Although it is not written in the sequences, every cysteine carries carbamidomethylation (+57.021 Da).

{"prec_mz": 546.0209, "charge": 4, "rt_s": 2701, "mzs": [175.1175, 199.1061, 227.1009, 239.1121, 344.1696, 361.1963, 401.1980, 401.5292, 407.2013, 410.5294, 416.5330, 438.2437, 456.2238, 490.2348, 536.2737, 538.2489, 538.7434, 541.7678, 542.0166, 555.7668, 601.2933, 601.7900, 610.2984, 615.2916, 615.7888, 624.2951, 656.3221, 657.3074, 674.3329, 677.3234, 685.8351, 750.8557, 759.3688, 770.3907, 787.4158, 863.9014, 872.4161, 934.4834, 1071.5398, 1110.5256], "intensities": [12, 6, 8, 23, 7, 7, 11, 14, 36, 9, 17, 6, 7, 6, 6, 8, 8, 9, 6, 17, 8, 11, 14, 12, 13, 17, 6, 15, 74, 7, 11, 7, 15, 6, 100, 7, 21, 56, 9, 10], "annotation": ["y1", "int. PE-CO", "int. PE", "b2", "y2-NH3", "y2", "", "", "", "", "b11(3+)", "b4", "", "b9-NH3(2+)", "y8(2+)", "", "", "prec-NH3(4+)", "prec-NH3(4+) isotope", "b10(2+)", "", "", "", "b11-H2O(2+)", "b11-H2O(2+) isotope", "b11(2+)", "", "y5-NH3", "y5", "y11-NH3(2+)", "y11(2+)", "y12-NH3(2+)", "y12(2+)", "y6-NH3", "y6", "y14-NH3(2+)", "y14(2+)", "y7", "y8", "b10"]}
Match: HTAKPEFANNHFLQGQWR
Match confidence: 0.99
Calculated mass: 2180.0664 Da | Precursor mass error: -5.5 ppm | Matched intensity: 79% | Bonds covered: 10 of 17 | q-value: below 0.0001 | Precursor neutral mass: 2180.054 Da

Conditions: The digest was prepared with trypsin. Spectra from Orbitrap Fusion Lumos, fragmentation method HCD.